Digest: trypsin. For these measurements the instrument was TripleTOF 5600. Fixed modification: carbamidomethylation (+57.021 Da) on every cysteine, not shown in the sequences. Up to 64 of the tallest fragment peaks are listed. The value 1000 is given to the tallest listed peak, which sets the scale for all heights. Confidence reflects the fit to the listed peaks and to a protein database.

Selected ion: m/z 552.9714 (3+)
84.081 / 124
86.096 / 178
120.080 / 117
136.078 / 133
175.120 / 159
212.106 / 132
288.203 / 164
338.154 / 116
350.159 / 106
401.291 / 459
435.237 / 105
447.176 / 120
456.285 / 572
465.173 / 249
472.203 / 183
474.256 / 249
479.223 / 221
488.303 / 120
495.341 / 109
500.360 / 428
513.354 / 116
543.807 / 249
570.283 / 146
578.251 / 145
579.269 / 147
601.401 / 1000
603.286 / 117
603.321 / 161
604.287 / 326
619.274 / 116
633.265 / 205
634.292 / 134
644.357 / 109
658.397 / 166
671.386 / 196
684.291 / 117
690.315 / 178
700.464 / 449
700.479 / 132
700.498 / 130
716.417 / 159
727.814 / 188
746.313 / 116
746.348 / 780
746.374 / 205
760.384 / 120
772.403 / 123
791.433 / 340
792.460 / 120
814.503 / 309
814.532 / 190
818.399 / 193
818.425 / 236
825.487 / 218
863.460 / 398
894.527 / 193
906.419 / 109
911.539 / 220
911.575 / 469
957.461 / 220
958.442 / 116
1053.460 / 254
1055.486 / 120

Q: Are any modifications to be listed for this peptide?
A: The answer is no.

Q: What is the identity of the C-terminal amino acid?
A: R (arginine).

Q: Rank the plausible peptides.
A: IPDHDPAPNVTVLLR, firm, 99%

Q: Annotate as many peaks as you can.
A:
86.10: imm. L/I
175.12: y1
288.20: y2
338.15: b6^2
401.29: y3
456.29: y8^2
465.17: int. PDHD
479.22: b9^2
500.36: y4
570.28: b11-H2O^2
578.25: b5
601.40: y5
633.27: int. PDHDPA
700.48: y6
746.35: b7
772.40: y14^2
814.50: y7
894.53: y8-NH3
911.58: y8
957.46: b9

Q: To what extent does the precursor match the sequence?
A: The theoretical value, m/z 552.9738, yields a relative error of -4.3 ppm.

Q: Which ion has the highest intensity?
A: m/z 601.401, ion y5, the last 5 residues (TVLLR), charge 1+.

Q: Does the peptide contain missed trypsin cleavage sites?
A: None were missed.

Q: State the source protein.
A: Ribosome-binding protein 1 (RRBP1, Q9P2E9), residues 83 to 97.